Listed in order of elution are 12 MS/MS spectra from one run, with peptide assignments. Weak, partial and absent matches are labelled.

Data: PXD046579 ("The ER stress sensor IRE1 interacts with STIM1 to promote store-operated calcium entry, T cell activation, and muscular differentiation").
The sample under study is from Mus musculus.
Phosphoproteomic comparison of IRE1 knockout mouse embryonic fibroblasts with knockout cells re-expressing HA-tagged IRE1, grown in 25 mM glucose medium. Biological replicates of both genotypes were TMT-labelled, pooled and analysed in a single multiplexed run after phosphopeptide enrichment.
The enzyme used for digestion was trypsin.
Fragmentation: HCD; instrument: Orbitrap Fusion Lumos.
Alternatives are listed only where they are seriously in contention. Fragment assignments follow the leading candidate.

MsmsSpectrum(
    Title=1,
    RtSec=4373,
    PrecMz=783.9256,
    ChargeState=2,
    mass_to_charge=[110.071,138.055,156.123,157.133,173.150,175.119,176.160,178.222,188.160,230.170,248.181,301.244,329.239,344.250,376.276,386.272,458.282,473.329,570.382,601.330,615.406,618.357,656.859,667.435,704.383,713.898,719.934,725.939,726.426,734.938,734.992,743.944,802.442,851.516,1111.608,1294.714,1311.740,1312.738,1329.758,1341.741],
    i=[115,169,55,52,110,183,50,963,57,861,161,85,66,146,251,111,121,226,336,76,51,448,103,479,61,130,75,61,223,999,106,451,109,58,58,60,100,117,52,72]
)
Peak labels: 376.276 is y1 +K[TMT6plex], 473.329 is y2 +P, 570.382 is y3 +P, 667.435 is y4 +P, 851.516 is y6 +PS, 386.272 is b1 +[TMT6plex]-R, 618.357 is b3-98, 802.442 is b5-98, 734.938 is prec-98^2, 230.170 is whole tag
Potential peptides:
* [TMT6plex]-RYS[Phospho]PSPPPK[TMT6plex]: fairly confident, 95%

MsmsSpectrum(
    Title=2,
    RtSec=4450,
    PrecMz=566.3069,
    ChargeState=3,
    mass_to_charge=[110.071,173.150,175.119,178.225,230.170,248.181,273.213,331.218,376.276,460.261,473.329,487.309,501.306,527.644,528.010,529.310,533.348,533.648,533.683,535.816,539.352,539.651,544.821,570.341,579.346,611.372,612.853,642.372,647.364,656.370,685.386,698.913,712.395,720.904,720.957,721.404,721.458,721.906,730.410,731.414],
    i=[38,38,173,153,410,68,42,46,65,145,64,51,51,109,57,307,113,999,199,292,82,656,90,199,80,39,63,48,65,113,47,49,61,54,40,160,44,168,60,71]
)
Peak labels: 175.119 is y1 +R, 529.310 is y5, 331.218 is b1 +[TMT6plex]-T, 460.261 is b2 +E, 501.306 is b5^2 +PSK[TMT6plex], 570.341 is y9-98^2, 535.816 is b6-98^2, 612.853 is b8-98^2, 656.370 is b9-98^2, 533.648 is prec-98^3, 230.170 is whole tag
Potential peptides:
* [TMT6plex]-TEPSK[TMT6plex]S[Phospho]PGSLR: fairly confident, 90%
* [TMT6plex]-TEPS[Phospho]K[TMT6plex]SPGSLR: doubtful, 5%

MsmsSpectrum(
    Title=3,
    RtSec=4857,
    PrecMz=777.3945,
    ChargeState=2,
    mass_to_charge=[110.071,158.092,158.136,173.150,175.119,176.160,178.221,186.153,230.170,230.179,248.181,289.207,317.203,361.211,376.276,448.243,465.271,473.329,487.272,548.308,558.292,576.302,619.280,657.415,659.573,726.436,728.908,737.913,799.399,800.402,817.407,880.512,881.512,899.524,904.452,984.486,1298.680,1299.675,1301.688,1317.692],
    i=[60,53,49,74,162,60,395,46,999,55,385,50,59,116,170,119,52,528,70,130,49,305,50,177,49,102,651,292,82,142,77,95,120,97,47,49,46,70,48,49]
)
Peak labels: 376.276 is y1 +K[TMT6plex], 473.329 is y2 +P, 657.415 is y4 +PS, 361.211 is b1 +[TMT6plex]-M, 448.243 is b2 +S, 576.302 is b3 +Q, 726.436 is y5-98, 880.512 is y7-98, 558.292 is b3-18, 799.399 is b6-98, 548.308 is a3, 230.170 is whole tag
Potential peptides:
* [TMT6plex]-MSQPGS[Phospho]PSPK[TMT6plex]: leaning, 80%
* [TMT6plex]-MSQPGSPS[Phospho]PK[TMT6plex]: doubtful, 20%

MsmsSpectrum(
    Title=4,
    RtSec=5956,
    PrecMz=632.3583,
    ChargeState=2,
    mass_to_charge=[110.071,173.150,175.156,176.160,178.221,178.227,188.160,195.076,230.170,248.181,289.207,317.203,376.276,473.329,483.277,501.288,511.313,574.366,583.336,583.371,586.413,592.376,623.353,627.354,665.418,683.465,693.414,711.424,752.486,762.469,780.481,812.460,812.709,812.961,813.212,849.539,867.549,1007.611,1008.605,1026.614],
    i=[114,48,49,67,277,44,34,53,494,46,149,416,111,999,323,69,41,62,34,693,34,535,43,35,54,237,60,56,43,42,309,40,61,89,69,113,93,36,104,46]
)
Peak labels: 376.276 is y1 +K[TMT6plex], 473.329 is y2 +P, 586.413 is y3 +L, 683.465 is y4 +P, 317.203 is b1 +[TMT6plex]-S, 752.486 is y5-98, 849.539 is y6-98, 483.277 is b3-98, 693.414 is b5-98, 289.207 is a1, 583.371 is prec-98^2, 623.353 is prec-18^2, 230.170 is whole tag
Potential peptides:
* [TMT6plex]-SPS[Phospho]PLPK[TMT6plex]: confident, 98%

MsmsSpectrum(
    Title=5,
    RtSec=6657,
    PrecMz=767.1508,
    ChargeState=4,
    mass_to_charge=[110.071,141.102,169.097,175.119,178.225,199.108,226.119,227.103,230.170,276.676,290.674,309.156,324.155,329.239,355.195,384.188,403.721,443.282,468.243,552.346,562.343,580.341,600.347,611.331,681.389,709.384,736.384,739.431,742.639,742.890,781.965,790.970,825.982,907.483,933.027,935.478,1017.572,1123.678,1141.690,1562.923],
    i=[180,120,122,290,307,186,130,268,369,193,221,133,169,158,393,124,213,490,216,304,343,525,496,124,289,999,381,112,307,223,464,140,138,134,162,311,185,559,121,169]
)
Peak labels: 175.119 is y1 +R, 600.347 is y5, 611.331 is y8^2 +PK[TMT6plex]S[Phospho], 329.239 is b1 +[TMT6plex]-V, 443.282 is b2 +N, 580.341 is b3 +H, 290.674 is b3^2, 709.384 is b4 +E, 355.195 is b4^2, 403.721 is b5^2 +P, 935.478 is b6 +E, 468.243 is b6^2, 1123.678 is y8-98, 562.343 is y8-98^2, 1562.923 is y13-98, 781.965 is y13-98^2, 933.027 is y17-98^2, 552.346 is a3, 681.389 is a4, 907.483 is a6, 141.102 is internal PA-28, 169.097 is internal PA, 199.108 is internal EP-28, 226.119 is internal PGA, 227.103 is internal EP, 324.155 is internal PEP, 384.188 is internal PASGA, 110.071 is imm(H), 230.170 is whole tag
Potential peptides:
* [TMT6plex]-VNHEPEPASGASPGATIPK[TMT6plex]S[Phospho]PSQLR: fairly confident, 90%

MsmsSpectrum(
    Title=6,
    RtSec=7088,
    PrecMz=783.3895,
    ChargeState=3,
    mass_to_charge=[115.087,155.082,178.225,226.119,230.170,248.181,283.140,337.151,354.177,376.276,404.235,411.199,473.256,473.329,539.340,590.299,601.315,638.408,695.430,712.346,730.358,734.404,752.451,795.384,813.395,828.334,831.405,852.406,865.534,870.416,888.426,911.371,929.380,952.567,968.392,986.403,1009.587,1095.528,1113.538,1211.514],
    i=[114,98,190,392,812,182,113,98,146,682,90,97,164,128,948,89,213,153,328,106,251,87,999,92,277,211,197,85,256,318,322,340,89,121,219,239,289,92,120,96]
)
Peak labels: 376.276 is y1 +K[TMT6plex], 539.340 is y2 +Y, 638.408 is y3 +V, 695.430 is y4 +G, 752.451 is y5 +G, 865.534 is y6 +L, 952.567 is y7 +S, 1009.587 is y8 +G, 404.235 is b2 +[TMT6plex]-SS, 828.334 is b5 +S[Phospho]QE, 929.380 is b6 +T, 986.403 is b7 +G, 1211.514 is b9 +PQ, 473.256 is b3-98, 601.315 is b4-98, 730.358 is b5-98, 831.405 is b6-98, 911.371 is b6-18, 888.426 is b7-98, 968.392 is b7-18, 1113.538 is b9-98, 155.082 is internal GP, 226.119 is internal PQ, 283.140 is internal GPQ, 354.177 is internal PQQ, 411.199 is internal GPQQ, 230.170 is whole tag
Potential peptides:
* [TMT6plex]-SSS[Phospho]QETGPQQGSLGGVYK[TMT6plex]: fairly confident, 95%

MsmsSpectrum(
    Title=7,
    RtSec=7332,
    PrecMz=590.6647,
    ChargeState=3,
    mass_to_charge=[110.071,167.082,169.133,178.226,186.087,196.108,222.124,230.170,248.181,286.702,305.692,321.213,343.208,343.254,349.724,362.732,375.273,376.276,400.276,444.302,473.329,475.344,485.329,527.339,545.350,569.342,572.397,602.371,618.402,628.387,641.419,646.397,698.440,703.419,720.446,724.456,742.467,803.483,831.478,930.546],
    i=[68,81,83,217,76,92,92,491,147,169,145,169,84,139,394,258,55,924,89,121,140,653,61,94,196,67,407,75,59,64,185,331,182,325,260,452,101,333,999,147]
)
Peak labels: 376.276 is y1 +K[TMT6plex], 475.344 is y2 +V, 572.397 is y3 +P, 286.702 is y3^2, 343.254 is b1 +[TMT6plex]-L, 444.302 is b2 +T, 545.350 is b3 +T, 646.397 is b4 +T, 703.419 is b5 +G, 831.478 is b6 +Q, 930.546 is b7 +V, 641.419 is y4-98, 321.213 is y4-98^2, 742.467 is y5-98, 527.339 is b3-18, 628.387 is b4-18, 618.402 is a4, 803.483 is a6, 186.087 is internal GQ, 230.170 is whole tag
Potential peptides:
* [TMT6plex]-LTTTGQVTS[Phospho]PVK[TMT6plex]: confident, 99%

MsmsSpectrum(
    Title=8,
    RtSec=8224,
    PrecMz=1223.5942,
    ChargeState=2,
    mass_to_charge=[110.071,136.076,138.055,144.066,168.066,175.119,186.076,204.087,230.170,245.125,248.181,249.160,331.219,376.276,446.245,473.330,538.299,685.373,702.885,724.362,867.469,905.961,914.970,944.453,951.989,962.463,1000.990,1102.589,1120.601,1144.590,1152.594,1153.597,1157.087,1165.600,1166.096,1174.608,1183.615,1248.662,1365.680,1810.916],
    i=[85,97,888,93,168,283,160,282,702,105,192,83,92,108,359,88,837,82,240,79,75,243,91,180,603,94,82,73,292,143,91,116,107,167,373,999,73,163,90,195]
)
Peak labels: 175.119 is y1 +R, 538.299 is y4 +YIS, 724.362 is y6 +AD, 1120.601 is y10, 1248.662 is y11 +Q, 702.885 is y12^2 +R, 331.219 is b1 +[TMT6plex]-T, 446.245 is b2 +D, 245.125 is y2-17, 1102.589 is y10-18, 951.989 is y18-98^2, 685.373 is b5-18, 944.453 is b8-98, 1810.916 is b16-98, 905.961 is b16-98^2, 1174.608 is prec-98^2, 136.076 is imm(Y), 230.170 is whole tag
Potential peptides:
* [TMT6plex]-TDGSIS[Phospho]GDRQPVTVADYISR: tentative, 55%
* [TMT6plex]-TDGS[Phospho]ISGDRQPVTVADYISR: doubtful, 30%

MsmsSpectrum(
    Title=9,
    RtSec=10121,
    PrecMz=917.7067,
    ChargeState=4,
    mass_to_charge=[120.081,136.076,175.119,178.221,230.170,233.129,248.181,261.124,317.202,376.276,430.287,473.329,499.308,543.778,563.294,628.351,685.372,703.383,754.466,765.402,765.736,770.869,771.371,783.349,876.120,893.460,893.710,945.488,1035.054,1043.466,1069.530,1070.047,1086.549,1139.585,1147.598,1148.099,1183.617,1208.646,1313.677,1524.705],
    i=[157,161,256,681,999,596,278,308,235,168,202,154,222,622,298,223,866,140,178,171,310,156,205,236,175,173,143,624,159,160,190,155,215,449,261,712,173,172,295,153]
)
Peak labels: 175.119 is y1 +R, 563.294 is y5, 1086.549 is y9, 543.778 is y9^2, 770.869 is y14^2, 1147.598 is y19^2, 765.402 is y19^3, 317.202 is b1 +[TMT6plex]-S, 430.287 is b2 +L, 783.349 is b5 +S[Phospho]EG, 1043.466 is b7 +PY, 1069.530 is y9-17, 499.308 is b3-98, 628.351 is b4-98, 685.372 is b5-98, 945.488 is b7-98, 1139.585 is b17-18^2, 233.129 is internal PY-28, 261.124 is internal PY, 754.466 is internal PELGK[TMT6plex], 120.081 is imm(F), 136.076 is imm(Y), 230.170 is whole tag, 765.736 is y19^3 iso1, 771.371 is y14^2 iso1
Potential peptides:
* [TMT6plex]-SLS[Phospho]EGPYPYAPELGK[TMT6plex]PANGDFGYRPAGYR: fairly confident, 90%

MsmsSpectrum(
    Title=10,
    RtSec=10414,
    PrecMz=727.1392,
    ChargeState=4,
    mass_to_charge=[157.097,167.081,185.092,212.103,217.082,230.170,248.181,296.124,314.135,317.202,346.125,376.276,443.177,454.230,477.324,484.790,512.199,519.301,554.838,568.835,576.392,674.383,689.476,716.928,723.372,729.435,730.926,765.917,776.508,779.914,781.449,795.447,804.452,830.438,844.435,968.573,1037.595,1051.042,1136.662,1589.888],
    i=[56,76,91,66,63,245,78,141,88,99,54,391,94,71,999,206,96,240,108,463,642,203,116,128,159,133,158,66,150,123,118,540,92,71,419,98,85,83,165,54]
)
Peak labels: 376.276 is y1 +K[TMT6plex], 477.324 is y2 +T, 576.392 is y3 +V, 689.476 is y4 +L, 776.508 is y5 +S, 317.202 is b1 +[TMT6plex]-S, 968.573 is b7, 484.790 is b7^2, 723.372 is b11^2, 779.914 is b12^2 +L, 844.435 is b13^2 +E, 1037.595 is b8-98, 519.301 is b8-98^2, 1136.662 is b9-98, 568.835 is b9-98^2, 674.383 is b11-98^2, 730.926 is b12-98^2, 1589.888 is b13-98, 795.447 is b13-98^2, 157.097 is internal PS-28, 167.081 is internal PS-18, 185.092 is internal PS, 212.103 is internal PN, 217.082 is internal SE, 296.124 is internal EPS-18, 314.135 is internal EPS, 346.125 is internal SEE, 443.177 is internal EPSE, 454.230 is internal PNLE, 230.170 is whole tag
Potential peptides:
* [TMT6plex]-SPVLRADS[Phospho]VPNLEPSEESLVTK[TMT6plex]: confident, 99%

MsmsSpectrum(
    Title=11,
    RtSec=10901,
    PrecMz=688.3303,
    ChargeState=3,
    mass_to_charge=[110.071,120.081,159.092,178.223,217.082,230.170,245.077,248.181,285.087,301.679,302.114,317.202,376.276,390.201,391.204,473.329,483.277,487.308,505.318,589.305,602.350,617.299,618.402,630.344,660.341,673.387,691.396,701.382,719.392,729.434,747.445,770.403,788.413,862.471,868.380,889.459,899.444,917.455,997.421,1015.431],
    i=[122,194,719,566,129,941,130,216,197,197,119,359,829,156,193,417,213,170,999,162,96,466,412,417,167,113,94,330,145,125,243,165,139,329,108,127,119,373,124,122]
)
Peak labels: 376.276 is y1 +K[TMT6plex], 505.318 is y2 +E, 618.402 is y3 +I, 747.445 is y4 +E, 862.471 is y5 +D, 589.305 is y7^2 +EW, 317.202 is b1 +[TMT6plex]-S, 1015.431 is b7, 487.308 is y2-18, 729.434 is y4-18, 483.277 is b3-98, 630.344 is b4-98, 701.382 is b5-98, 788.413 is b6-98, 868.380 is b6-18, 917.455 is b7-98, 997.421 is b7-18, 217.082 is internal SE, 245.077 is internal DE, 302.114 is internal WD, 120.081 is imm(F), 159.092 is imm(W), 230.170 is whole tag
Potential peptides:
* [TMT6plex]-SPS[Phospho]FASEWDEIEK[TMT6plex]: fairly confident, 95%

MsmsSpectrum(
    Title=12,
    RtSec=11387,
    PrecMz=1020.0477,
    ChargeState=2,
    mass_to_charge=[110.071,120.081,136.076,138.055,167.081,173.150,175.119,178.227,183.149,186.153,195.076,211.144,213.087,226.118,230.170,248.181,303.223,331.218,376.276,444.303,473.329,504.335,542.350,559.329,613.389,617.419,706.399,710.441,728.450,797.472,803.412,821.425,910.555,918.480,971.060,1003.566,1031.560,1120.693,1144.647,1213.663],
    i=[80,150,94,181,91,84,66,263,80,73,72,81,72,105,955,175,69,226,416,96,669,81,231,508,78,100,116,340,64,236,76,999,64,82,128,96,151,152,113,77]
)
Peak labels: 376.276 is y1 +K[TMT6plex], 473.329 is y2 +P, 331.218 is b1 +[TMT6plex]-T, 444.303 is b2 +L, 559.329 is b3 +D, 706.399 is b4 +F, 821.425 is b5 +D, 918.480 is b6 +P, 1031.560 is b7 +L, 1144.647 is b8 +L, 542.350 is y3-98, 613.389 is y4-98, 710.441 is y5-98, 797.472 is y6-98, 910.555 is y7-98, 1120.693 is y9-98, 803.412 is b5-18, 1213.663 is b9-18, 303.223 is a1, 1003.566 is a7, 971.060 is prec-98^2, 183.149 is internal PL-28, 211.144 is internal PL, 213.087 is internal DP, 120.081 is imm(F), 230.170 is whole tag
Potential peptides:
* [TMT6plex]-TLDFDPLLSPAS[Phospho]PK[TMT6plex]: fairly confident, 95%
* [TMT6plex]-TLDFDPLLS[Phospho]PASPK[TMT6plex]: doubtful, 5%